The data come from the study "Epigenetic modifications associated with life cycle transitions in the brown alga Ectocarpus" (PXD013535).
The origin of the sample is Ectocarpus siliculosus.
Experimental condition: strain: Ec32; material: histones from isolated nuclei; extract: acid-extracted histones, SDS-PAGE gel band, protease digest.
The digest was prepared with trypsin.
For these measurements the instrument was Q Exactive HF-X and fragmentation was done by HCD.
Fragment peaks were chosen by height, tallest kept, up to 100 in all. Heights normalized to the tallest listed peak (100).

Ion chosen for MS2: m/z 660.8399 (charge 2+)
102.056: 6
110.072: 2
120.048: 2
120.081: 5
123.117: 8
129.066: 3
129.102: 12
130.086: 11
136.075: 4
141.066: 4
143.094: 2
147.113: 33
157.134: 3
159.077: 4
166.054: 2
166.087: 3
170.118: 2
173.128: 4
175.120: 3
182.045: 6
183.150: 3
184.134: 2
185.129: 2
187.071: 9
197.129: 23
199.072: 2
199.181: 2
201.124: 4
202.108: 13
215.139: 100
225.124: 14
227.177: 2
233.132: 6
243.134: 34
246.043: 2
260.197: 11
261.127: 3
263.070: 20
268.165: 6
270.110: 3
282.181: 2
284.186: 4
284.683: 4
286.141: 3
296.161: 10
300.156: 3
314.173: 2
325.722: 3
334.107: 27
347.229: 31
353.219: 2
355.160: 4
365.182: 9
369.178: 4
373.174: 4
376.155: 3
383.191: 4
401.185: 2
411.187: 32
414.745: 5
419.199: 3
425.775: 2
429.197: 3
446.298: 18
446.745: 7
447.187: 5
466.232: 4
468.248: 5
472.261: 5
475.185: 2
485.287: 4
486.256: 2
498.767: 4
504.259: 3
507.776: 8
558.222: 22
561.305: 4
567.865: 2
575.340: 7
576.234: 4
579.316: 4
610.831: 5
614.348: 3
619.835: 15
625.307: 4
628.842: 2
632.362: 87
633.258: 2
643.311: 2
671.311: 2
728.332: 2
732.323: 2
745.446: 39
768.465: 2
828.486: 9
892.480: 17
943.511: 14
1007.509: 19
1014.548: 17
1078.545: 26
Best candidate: ELADM[Oxidation]IGEVSIK, 99%
Modifications: oxidation on M5
Elemental formula: C56H97N13O21S
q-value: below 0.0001
Taxon: Ectocarpus siliculosus
Order taken from the database: E1-L2
Ion assignments:
mz,ion
102.06,a1
129.10,y1-H2O
130.09,y1-NH3
147.11,y1
157.13,int. LA-CO
159.08,int. AD-CO
173.13,int. SI-CO
185.13,int. LA
187.07,int. AD
201.12,int. SI
215.14,a2
225.12,b2-H2O
233.13,int. M[Oxidation]I-CO
243.13,b2
260.20,y2
261.13,int. M[Oxidation]I
263.07,int. DM[Oxidation]
286.14,int. GEV
296.16,b3-H2O
300.16,int. LAD
314.17,b3
334.11,int. ADM[Oxidation]
347.23,y3
373.17,int. GEVS
376.16,int. DM[Oxidation]I
411.19,b4-H2O
414.75,y8-CH4SO²⁺
429.20,b4
446.30,y4
446.75,y8²⁺
472.26,y9-CH4SO²⁺
504.26,y9²⁺
558.22,b5-H2O
575.34,y5
576.23,b5
614.35,y6-H2O
628.84,precursor-CH4SO²⁺
632.36,y6
671.31,b6-H2O
728.33,b7-H2O
745.45,y7
828.49,y8-CH4SO
892.48,y8
943.51,y9-CH4SO
1007.51,y9
1014.55,y10-CH4SO
1078.55,y10